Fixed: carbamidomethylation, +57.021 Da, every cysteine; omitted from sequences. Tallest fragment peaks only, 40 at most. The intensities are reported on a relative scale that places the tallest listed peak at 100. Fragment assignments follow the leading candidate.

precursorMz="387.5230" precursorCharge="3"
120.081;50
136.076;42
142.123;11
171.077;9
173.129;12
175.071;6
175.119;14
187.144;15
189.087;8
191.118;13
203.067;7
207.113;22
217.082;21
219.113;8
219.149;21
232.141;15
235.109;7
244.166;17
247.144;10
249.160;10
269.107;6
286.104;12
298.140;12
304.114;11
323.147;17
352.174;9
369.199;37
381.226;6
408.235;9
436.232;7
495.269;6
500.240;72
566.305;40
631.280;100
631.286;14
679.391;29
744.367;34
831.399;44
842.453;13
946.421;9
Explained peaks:
  175.119 y1 +R
  232.141 y2 +G
  369.199 y3 +H
  500.240 y4 +M
  631.280 y5 +M
  744.367 y6 +L
  831.399 y7 +S
  946.421 y8 +N(+0.98)
  352.174 y3-NH3
  187.144 a2
  175.071 internal-N(+0.98)S-CO
  189.087 internal-TN(+0.98)-CO
  203.067 internal-N(+0.98)S
  217.082 internal-TN(+0.98)
  269.107 internal-MH
  286.104 internal-TN(+0.98)S-H2O
  304.114 internal-TN(+0.98)S
Candidates:
* LTN(+0.98)SLMMHGR - 0.98
PTMs: deamidation on N3
Elemental formula: C47H81N15O15S2
Monoisotopic mass: 1159.5478 Da
Precursor mass error: -0.5 ppm
Explained intensity: 52%
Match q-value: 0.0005

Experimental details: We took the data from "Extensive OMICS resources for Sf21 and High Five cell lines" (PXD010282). Organisms in this study: Spodoptera frugiperda and Trichoplusia ni. Conditions of this sample: strain: High Five; material: cells; extract: tryptic peptides, high pH reversed-phase prefractionated; method: MaxQuant Andromeda peak list, HCD FTMS. The proteins had been digested by trypsin. These are deconvoluted peaks, so an ion of higher charge, the precursor included, can appear at its 1+ m/z.